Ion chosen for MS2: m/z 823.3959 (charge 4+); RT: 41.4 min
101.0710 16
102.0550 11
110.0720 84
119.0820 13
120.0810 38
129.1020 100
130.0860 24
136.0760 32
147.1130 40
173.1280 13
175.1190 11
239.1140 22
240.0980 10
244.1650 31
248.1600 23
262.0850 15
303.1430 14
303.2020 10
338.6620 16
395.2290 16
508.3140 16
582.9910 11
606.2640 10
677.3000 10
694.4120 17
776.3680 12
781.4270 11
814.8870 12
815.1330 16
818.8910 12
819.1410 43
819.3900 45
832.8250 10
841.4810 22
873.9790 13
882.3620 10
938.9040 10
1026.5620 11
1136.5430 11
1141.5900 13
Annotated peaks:
129.1020 → y1-H2O
110.0720 → immonium H
819.3900 → p-NH3++++ iso1
819.1410 → p-NH3++++
147.1130 → y1
120.0810 → immonium F
130.0860 → y1-NH3
248.1600 → y2
841.4810 → y7
239.1140 → b2-H2O
694.4120 → y6
395.2290 → y3
101.0710 → a1
508.3140 → y4
338.6620 → b6-H2O++
303.1430 → b5-H2O++
1141.5900 → y10
873.9790 → y15++
776.3680 → b7-NH3
818.8910 → p-H2O++++
1026.5620 → y9
582.9910 → y15+++
102.0550 → immonium E
677.3000 → b6-NH3
938.9040 → b16-NH3++
832.8250 → b14-NH3++
240.0980 → b2-NH3
606.2640 → b5-NH3
882.3620 → b15-NH3++
Interpretation: QQTQHAVEGDC(+119.00)DIHVLKQDGQFSVLFTK (confidence 0.35) / anything else (confidence 0.65)

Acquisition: The study's record names Homo sapiens and Mycobacterium tuberculosis H37Rv. Sample conditions: material: exhaled breath condensate; extract: total protein, trypsin digest. The peptides result from digestion with trypsin. Tandem mass spectra were obtained on Q Exactive HF-X.